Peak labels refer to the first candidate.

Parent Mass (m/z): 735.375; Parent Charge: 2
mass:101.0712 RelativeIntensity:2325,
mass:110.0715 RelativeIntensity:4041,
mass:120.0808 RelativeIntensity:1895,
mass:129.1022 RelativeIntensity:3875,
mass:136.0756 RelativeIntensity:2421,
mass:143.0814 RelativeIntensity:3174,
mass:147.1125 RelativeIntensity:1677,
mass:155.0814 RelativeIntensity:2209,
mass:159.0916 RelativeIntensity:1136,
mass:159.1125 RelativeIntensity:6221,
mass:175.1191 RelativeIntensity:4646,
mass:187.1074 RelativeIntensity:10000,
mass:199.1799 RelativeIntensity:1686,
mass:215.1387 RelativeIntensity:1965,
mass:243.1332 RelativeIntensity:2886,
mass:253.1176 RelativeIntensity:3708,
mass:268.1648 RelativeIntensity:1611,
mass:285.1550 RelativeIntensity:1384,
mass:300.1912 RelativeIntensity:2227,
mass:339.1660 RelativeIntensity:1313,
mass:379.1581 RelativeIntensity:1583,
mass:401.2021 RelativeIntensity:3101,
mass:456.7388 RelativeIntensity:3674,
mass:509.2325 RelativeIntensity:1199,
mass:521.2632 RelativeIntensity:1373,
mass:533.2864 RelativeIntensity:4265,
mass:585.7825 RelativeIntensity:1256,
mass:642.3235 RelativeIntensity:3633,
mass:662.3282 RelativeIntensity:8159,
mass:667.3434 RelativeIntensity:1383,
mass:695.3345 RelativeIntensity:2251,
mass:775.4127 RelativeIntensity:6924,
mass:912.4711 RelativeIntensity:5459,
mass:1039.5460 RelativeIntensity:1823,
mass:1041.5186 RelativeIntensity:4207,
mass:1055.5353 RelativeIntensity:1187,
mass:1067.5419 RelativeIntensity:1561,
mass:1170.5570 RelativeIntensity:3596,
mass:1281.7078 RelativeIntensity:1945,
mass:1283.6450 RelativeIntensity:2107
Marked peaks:
y1 +R 175.1191
y5 533.2864
y6 +E 662.3282
y7 +I 775.4127
y8 +H 912.4711
y8^2+ 456.7388
y9 +E 1041.5186
y9^2+ 521.2632
y10 +E 1170.5570
y10^2+ 585.7825
y11 +L 1283.6450
y11^2+ 642.3235
b2 +SV 187.1074
b3 +L 300.1912
b6 +EEH 695.3345
b6-H2O^2+ 339.1660
a2 159.1125
a6 667.3434
internal LE-CO 215.1387
internal LE 243.1332
internal LEEH 509.2325
Imm-H 110.0715
Suggested sequence: SVLEEHIEGGMLR
Est. probability: 99%
Modified residues: none | Formula: C62H104N18O21S | Bonds covered: 8 of 12 | From protein: RNA cytidine acetyltransferase (l(1)G0020, Q9W3C1) | Organism: Drosophila melanogaster | Observed mass: 1468.735 Da | Order not shown by the fragments: S1-V2, G9-L12

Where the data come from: Taxon: Drosophila melanogaster. Enzyme: trypsin. Fragment spectra were generated by HCD and measured on Q Exactive.